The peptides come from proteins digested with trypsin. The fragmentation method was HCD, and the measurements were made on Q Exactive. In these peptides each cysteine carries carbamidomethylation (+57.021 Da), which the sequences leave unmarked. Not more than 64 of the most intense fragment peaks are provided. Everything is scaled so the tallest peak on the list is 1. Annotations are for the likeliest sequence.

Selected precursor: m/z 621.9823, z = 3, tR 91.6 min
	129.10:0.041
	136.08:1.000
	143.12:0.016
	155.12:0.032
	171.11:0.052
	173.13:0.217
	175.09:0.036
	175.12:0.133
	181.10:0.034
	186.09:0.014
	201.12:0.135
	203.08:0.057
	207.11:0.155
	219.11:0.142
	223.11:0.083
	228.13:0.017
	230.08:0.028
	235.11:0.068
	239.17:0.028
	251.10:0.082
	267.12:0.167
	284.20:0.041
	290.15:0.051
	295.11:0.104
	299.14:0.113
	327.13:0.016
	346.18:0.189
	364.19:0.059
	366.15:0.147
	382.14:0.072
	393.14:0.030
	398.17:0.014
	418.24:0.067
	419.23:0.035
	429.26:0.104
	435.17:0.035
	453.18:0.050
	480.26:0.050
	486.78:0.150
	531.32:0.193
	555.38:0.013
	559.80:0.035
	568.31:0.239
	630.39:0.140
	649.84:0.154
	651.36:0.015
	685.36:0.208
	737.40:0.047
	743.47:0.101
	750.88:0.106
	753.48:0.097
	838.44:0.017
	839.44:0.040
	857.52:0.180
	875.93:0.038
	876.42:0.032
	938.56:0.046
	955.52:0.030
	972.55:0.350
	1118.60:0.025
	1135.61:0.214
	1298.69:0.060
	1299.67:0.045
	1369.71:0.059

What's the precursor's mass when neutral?
1862.925 Da, from (m/z − 1.00728) × 3.

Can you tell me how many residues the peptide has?
15 residues.

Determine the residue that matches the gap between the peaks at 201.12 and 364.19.
Observed difference: 163.07. Matching residue: tyrosine (Y). Residue mass: 163.06.

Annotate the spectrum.
y1+ +R (175.12) | y2+ +D (290.15) | y3+ +K (418.24) | y4+ +L (531.32) | y5+ +V (630.39) | y6+ +L (743.47) | y7+ +N (857.52) | y7++ (429.26) | y8+ +N[Deamidated] (972.55) | y8++ (486.78) | y9+ +Y (1135.61) | y9++ (568.31) | y10+ +Y (1298.69) | y10++ (649.84) | y11+ +A (1369.71) | y11++ (685.36) | y12++ +M (750.88) | y14++ +SY (875.93) | b2+ +LS (201.12) | b3+ +Y (364.19) | y8-NH3+ (955.52) | y9-NH3++ (559.80) | b3-H2O+ (346.18) | a2+ (173.13) | int. MA-CO (175.09) | int. MA (203.08) | int. AY-CO (207.11) | int. SY-CO (223.11) | int. NL (228.13) | int. N[Deamidated]N (230.08) | int. AY (235.11) | int. SY (251.10) | int. YM-CO (267.12) | int. YM (295.11) | int. YY-CO (299.14) | int. YY (327.13) | int. YMA (366.15) | int. SYM (382.14) | int. YN[Deamidated]N (393.14) | int. AYY (398.17) | int. SYMA (453.18) | Y immonium (136.08)

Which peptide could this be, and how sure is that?
LSYMAYYN[Deamidated]NLVLKDR [near certain]

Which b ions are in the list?
b2 and b3.

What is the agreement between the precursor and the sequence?
Against the calculated m/z of 621.9818, the error is +0.7 ppm.

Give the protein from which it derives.
Vitellogenin (NEMVEDRAFT_v1g205229, A7S177), residues 677 to 691.

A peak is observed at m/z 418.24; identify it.
m/z 418.24 is assigned as y3+, that is, the last 3 residues (KDR), charge 1+.